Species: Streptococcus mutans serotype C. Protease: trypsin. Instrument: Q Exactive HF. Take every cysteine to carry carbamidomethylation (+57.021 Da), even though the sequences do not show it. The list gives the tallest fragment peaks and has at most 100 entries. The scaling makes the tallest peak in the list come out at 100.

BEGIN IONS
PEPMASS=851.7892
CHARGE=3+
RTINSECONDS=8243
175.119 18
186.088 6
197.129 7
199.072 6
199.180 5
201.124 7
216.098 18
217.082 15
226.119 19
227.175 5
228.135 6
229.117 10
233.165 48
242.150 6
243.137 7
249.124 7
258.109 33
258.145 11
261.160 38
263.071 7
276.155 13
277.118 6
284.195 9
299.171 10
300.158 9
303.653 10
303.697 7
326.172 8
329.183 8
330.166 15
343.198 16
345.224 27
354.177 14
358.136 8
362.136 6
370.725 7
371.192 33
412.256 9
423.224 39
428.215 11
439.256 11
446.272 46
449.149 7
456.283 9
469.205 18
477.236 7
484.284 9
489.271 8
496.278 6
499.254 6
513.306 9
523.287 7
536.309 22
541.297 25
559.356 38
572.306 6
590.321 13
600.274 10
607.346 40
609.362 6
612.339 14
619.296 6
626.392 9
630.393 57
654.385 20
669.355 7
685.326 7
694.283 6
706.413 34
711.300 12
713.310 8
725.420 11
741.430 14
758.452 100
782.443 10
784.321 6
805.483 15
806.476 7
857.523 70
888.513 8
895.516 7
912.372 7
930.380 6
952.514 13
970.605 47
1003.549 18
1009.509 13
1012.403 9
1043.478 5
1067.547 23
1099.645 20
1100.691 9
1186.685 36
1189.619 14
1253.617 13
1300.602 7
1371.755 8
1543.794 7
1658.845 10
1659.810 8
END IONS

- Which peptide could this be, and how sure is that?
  {"AGEIIGIAGIDGN(+0.98)GQSELVQAITGLR": "highly likely"}

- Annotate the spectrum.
  y7 758.452, y8 857.523, y6 630.393, y9 970.605, y4 446.272, y5 559.356, y11 1186.685, b4 371.192, b3 258.109, y3 345.224, b6 541.297, b7 654.385, y10 1099.645, int QS 216.098, y1 175.119, a4 343.198, int SE 217.082, int SEL 330.166, y7-NH3 741.430, b8 725.420, b9 782.443, int VQA 299.171, y16 1658.845, int ID 229.117, a6 513.306, int IIG 284.195, int GEI 300.158, b5 484.284, a5 456.283, int LVQA 412.256, y13 1371.755, int GN(+0.98)GQ 358.136, int ID-CO 201.124, y7-H2O++ 370.725, y15 1543.794, b6-H2O 523.287, b10 895.516, int GQ 186.088, int VQ 228.135, int GIA 242.150, int SE-H2O 199.072, int II-CO 199.180, int II 227.175

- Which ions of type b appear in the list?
  b3, b4, b5, b6, b7, b8, b9 and b10.

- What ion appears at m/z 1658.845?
  Assignment for m/z 1658.845: y16, i.e. the last 16 residues (DGNGQSELVQAITGLR), charge 1+.

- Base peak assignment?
  mz=758.452; ion=y7; description=the last 7 residues (QAITGLR), charge 1+